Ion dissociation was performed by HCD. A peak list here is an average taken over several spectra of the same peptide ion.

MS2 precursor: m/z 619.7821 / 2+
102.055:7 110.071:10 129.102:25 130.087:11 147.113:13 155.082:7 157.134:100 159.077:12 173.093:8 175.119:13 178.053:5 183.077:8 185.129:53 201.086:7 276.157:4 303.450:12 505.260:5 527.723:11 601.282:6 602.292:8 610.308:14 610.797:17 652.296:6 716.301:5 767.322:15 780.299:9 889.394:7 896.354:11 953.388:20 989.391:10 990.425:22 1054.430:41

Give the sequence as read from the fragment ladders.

Precursor record: m/z 619.7821 | charge 2+ | neutral mass 1237.550 Da.

Start at 19.018 (water plus a proton) and follow the y series from the C-terminus:
y1 147.113: +128.095 = K
y2 276.157: +129.044 = E
y4 505.260: +229.103 = a gap that could be Q + T
y5 652.296: +147.036 = M(+15.99)
y6 767.322: +115.026 = D
y7 896.354: +129.032 = E
y8 953.388: +57.034 = G
y9 1054.430: +101.042 = T
Gap between the last y ion and the whole peptide (MH+): 184.13 = a gap that could be A + L/I

That gives {184.13}TGEDM(ox){229.103}EK; these steps do not settle the rest.

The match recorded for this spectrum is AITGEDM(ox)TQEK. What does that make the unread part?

- AI: calculated 184.121, observed 184.13
- TQ: calculated 229.106, observed 229.103
The whole peptide comes to 1237.550 Da, against 1237.550 measured.

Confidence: secure
Identified fragments: [(157.134, "a2"), (185.129, "b2"), (1054.430, "y9"), (129.102, "y1-H2O"), (990.425, "y9-CH4SO"), (953.388, "y8"), (767.322, "y6"), (147.113, "y1"), (159.077, "int. TG"), (527.723, "y9++"), (130.087, "y1-NH3"), (896.354, "y7"), (889.394, "y8-CH4SO"), (102.055, "immonium E"), (652.296, "y5"), (505.260, "y4"), (716.301, "b7-H2O"), (276.157, "y2")]